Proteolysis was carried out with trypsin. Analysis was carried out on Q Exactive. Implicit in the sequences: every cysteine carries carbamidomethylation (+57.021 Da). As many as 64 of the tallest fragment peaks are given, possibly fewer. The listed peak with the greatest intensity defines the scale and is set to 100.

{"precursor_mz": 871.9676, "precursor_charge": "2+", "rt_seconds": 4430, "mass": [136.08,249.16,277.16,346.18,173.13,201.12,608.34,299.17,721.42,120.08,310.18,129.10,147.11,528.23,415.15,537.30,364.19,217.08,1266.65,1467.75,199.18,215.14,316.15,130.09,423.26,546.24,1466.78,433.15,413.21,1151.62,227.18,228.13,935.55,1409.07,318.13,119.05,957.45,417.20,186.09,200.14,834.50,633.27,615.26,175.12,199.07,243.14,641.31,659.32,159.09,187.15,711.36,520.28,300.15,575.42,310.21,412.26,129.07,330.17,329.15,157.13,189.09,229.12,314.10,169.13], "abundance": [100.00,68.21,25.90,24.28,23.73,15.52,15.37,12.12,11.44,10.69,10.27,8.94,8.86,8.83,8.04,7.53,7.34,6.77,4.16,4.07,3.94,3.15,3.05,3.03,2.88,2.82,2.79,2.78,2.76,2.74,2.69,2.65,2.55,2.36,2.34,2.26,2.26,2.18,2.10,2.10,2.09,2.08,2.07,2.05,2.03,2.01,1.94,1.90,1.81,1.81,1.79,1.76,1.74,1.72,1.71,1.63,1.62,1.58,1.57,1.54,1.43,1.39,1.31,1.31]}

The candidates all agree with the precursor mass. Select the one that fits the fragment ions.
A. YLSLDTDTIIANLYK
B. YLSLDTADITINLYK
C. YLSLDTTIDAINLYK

Choice A, YLSLDTDTIIANLYK. Matched b and y fragment ions: 13 for A, 9 for B and 10 for C.

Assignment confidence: high
Fragment ions: 147.11 is y1+ | 310.18 is y2+ | 423.26 is y3+ | 537.30 is y4+ | 608.34 is y5+ | 721.42 is y6+ | 834.50 is y7+ | 935.55 is y8+ | 1151.62 is y10+ | 1266.65 is y11+ | 1466.78 is y13+ | 277.16 is b2+ | 364.19 is b3+ | 129.10 is y1-H2O+ | 130.09 is y1-NH3+ | 520.28 is y4-NH3+ | 346.18 is b3-H2O+ | 249.16 is a2+ | 173.13 is internal LS-CO | 186.09 is internal AN | 187.15 is internal TI-CO | 189.09 is internal DT-CO | 199.07 is internal DT-H2O | 199.18 is internal II-CO | 200.14 is internal NL-CO | 201.12 is internal LS | 215.14 is internal TI | 217.08 is internal DT | 227.18 is internal II | 228.13 is internal NL | 229.12 is internal LD | 299.17 is internal IAN | 316.15 is internal SLD | 318.13 is internal TDT | 330.17 is internal LDT | 412.26 is internal IIAN | 417.20 is internal SLDT | 433.15 is internal DTDT | 136.08 is immonium Y